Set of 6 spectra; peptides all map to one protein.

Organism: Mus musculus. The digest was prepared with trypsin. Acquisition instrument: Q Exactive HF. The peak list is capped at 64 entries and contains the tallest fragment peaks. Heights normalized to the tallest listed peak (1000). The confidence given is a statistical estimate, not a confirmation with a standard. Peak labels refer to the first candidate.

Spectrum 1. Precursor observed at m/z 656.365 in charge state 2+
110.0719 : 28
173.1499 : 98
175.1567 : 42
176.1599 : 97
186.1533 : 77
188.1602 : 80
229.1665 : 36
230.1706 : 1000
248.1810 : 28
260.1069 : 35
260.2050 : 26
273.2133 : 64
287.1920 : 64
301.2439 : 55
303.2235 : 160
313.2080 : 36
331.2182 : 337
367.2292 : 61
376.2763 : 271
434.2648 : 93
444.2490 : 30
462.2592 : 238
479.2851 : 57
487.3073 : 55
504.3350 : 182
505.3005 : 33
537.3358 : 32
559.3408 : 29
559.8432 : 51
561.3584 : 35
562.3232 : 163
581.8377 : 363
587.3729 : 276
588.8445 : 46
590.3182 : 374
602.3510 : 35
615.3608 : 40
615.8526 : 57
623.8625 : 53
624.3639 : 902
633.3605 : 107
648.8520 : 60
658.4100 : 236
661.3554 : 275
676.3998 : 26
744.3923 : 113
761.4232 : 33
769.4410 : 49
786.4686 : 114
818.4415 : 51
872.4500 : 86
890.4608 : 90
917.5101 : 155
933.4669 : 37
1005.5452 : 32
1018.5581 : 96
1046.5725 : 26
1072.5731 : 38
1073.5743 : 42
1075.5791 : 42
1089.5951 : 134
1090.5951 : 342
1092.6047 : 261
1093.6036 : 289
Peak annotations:
- 230.1706: intact tag
- 303.2235: a1
- 331.2182: b1
- 376.2763: y1
- 434.2648: a2
- 444.2490: b2-H2O
- 462.2592: b2
- 487.3073: y2-NH3
- 504.3350: y2
- 562.3232: a3
- 587.3729: y3-CH4SO
- 590.3182: b3
- 624.3639: prec-CH4SO(2+)
- 633.3605: y3-H2O
- 658.4100: y4-CH4SO
- 661.3554: b4
- 744.3923: b5-CH4SO
- 786.4686: y5-CH4SO
- 872.4500: b6-CH4SO
- 917.5101: y6-CH4SO
Proposed sequence: (+229.16)-TMQAM(+15.99)QK(+229.16)
Estimated confidence: high

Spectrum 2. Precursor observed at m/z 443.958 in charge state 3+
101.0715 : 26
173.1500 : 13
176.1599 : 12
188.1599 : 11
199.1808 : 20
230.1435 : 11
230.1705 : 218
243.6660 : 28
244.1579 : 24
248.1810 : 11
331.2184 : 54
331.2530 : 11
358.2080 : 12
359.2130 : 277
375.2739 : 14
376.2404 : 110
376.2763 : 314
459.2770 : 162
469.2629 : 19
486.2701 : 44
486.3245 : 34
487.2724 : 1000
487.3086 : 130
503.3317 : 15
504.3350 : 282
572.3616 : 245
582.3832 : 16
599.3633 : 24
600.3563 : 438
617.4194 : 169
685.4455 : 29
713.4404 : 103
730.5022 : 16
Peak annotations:
- 101.0715: Q immonium
- 230.1705: intact tag
- 244.1579: y2-NH3(2+)
- 331.2184: a1
- 359.2130: b1
- 376.2763: y1
- 459.2770: a2
- 469.2629: b2-H2O
- 486.3245: y6(2+)
- 487.2724: b2
- 487.3086: y2-NH3
- 504.3350: y2
- 572.3616: a3
- 600.3563: b3
- 617.4194: y3
- 685.4455: a4
- 713.4404: b4
- 730.5022: y4
Proposed sequence: (+229.16)-EQILLQK(+229.16)
Estimated confidence: high

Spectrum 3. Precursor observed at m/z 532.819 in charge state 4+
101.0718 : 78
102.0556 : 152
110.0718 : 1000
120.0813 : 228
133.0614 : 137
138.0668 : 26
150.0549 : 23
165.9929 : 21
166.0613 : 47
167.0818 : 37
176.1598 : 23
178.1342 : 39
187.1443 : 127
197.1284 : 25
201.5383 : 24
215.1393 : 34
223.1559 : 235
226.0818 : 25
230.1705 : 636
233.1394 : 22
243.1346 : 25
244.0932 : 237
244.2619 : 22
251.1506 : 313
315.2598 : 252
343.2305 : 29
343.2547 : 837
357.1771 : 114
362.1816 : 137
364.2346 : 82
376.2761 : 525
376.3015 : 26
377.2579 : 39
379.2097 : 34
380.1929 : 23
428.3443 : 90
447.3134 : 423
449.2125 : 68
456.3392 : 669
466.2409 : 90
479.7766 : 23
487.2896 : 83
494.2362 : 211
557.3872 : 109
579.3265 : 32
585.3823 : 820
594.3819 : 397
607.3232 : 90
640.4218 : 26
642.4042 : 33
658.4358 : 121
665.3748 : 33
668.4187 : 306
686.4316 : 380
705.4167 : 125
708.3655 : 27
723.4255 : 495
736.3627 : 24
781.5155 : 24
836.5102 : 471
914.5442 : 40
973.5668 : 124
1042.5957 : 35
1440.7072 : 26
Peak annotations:
- 101.0718: Q immonium
- 102.0556: E immonium
- 110.0718: H immonium
- 120.0813: F immonium
- 187.1443: int(TI-CO)
- 197.1284: int(TI-H2O)
- 215.1393: int(TI)
- 223.1559: int(LH-CO)
- 230.1705: intact tag
- 243.1346: int(LE)
- 244.0932: int(DQ)
- 251.1506: int(LH)
- 315.2598: a1
- 343.2547: b1
- 357.1771: int(IDQ)
- 362.1816: int(HLE-H2O)
- 364.2346: int(LHL)
- 376.2761: y1
- 379.2097: int(QLH)
- 380.1929: int(HLE)
- 428.3443: a2
- 447.3134: y2
- 456.3392: b2
- 487.2896: y6(2+)
- 494.2362: int(DQLH)
- 557.3872: a3
- 585.3823: b3
- 594.3819: y3
- 658.4358: a4
- 665.3748: y9(2+)
- 668.4187: b4-H2O
- 686.4316: b4
- 705.4167: y4-H2O
- 723.4255: y4
- 836.5102: y5
- 914.5442: b6
- 973.5668: y6
- 1042.5957: b7
Proposed sequence: (+229.16)-LLETIDQLHLEFAK(+229.16)
Estimated confidence: high

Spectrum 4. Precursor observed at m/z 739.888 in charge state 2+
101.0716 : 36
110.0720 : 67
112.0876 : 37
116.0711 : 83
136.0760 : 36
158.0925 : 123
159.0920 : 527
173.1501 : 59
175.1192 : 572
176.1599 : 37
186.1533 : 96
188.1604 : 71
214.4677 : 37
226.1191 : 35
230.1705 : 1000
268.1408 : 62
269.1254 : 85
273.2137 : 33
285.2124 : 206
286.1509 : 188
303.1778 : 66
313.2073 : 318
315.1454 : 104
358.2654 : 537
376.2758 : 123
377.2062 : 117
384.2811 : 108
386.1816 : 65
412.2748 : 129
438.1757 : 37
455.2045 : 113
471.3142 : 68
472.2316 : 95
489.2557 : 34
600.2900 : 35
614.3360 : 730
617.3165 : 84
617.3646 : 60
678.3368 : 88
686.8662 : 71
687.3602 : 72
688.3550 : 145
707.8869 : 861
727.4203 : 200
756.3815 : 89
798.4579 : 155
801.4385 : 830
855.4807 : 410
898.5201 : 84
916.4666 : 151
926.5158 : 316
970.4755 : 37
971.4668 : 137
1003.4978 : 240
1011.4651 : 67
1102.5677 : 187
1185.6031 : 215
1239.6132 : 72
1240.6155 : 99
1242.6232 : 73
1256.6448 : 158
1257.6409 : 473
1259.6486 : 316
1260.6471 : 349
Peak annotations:
- 101.0716: Q immonium
- 112.0876: R-NH3 immonium
- 158.0925: y1-NH3
- 159.0920: W immonium
- 175.1192: y1
- 230.1705: intact tag
- 286.1509: y2-NH3
- 303.1778: y2
- 315.1454: int(GAW)
- 377.2062: b1
- 386.1816: int(AWQ)
- 412.2748: b2-CH4SO
- 472.2316: y3-NH3
- 489.2557: y3
- 600.2900: y5-NH3
- 614.3360: b4-CH4SO
- 617.3165: y5
- 678.3368: b4
- 688.3550: y6
- 707.8869: prec-CH4SO(2+)
- 727.4203: b5-CH4SO
- 798.4579: b6-CH4SO
- 801.4385: y7
- 855.4807: b7-CH4SO
- 916.4666: y8
- 926.5158: b8-CH4SO
- 1003.4978: y9
- 1102.5677: y10
Proposed sequence: (+229.16)-M(+15.99)VSDIAGAWQR
Estimated confidence: high

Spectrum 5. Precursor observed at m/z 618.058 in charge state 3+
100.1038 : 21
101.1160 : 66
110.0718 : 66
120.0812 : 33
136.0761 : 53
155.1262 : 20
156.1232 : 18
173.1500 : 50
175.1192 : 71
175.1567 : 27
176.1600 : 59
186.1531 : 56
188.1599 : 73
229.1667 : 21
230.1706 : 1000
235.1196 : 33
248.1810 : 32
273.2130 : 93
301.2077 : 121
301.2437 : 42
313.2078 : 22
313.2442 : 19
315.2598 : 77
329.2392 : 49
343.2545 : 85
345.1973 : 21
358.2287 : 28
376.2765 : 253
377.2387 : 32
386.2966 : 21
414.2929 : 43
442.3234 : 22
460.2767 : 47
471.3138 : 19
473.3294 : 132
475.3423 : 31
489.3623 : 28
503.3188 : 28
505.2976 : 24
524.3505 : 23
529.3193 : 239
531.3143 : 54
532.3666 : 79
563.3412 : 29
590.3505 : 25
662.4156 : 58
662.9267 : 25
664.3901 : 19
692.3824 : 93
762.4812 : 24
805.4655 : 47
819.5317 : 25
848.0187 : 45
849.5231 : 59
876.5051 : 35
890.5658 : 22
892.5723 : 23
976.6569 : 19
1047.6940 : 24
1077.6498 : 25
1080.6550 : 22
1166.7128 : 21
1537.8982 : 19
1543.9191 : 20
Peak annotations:
- 136.0761: Y immonium
- 230.1706: intact tag
- 273.2130: a1
- 301.2077: b1
- 376.2765: y1
- 386.2966: a2
- 414.2929: b2
- 475.3423: y2
- 524.3505: y6(2+)
- 529.3193: b3
- 532.3666: y3
- 664.3901: a4
- 692.3824: b4
- 805.4655: b5
- 876.5051: b6
- 976.6569: y5
- 1047.6940: y6
Proposed sequence: (+229.16)-ALDYIASK(+229.16)GVK(+229.16)
Estimated confidence: high

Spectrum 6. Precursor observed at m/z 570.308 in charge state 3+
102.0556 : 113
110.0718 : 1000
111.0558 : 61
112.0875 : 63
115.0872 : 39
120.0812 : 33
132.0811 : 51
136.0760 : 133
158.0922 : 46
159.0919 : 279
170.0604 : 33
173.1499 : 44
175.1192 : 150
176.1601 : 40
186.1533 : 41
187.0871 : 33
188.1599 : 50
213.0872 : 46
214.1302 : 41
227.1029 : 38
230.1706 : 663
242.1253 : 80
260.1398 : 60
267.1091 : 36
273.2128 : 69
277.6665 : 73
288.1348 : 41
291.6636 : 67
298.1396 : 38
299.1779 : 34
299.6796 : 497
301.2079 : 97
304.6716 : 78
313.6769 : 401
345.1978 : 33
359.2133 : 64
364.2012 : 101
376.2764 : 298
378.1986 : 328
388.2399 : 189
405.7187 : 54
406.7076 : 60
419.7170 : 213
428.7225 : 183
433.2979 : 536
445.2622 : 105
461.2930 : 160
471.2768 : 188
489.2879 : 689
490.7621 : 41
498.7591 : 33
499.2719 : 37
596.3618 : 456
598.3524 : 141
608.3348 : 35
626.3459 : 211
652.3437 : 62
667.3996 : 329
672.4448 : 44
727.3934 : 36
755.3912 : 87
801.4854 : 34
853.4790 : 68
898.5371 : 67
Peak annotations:
- 102.0556: E immonium
- 110.0718: H immonium
- 136.0760: Y immonium
- 159.0919: W immonium
- 230.1706: intact tag
- 260.1398: int(TW-CO)
- 267.1091: int(HE)
- 273.2128: a1
- 288.1348: int(TW)
- 301.2079: b1
- 304.6716: b4-H2O(2+)
- 313.6769: b4(2+)
- 376.2764: y1
- 378.1986: b5(2+)
- 388.2399: b2
- 419.7170: b6-H2O(2+)
- 428.7225: b6(2+)
- 433.2979: y2
- 461.2930: a3
- 471.2768: b3-H2O
- 489.2879: b3
- 596.3618: y3
- 598.3524: a4
- 608.3348: b4-H2O
- 626.3459: b4
- 667.3996: y4
- 727.3934: a5
- 755.3912: b5
- 853.4790: y5
Proposed sequence: (+229.16)-ASTHETWAYGK(+229.16)
Estimated confidence: high

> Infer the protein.
Alpha-actinin-2 (Actn2, Q9JI91).

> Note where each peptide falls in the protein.
ALDYIASKGVK (103-113), TMQAMQK (312-318), MVSDIAGAWQR (367-377), ASTHETWAYGK (410-420), EQILLQK (421-427), LLETIDQLHLEFAK (510-523).

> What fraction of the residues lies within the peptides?
Coverage: 61 of 894 residues, 7%.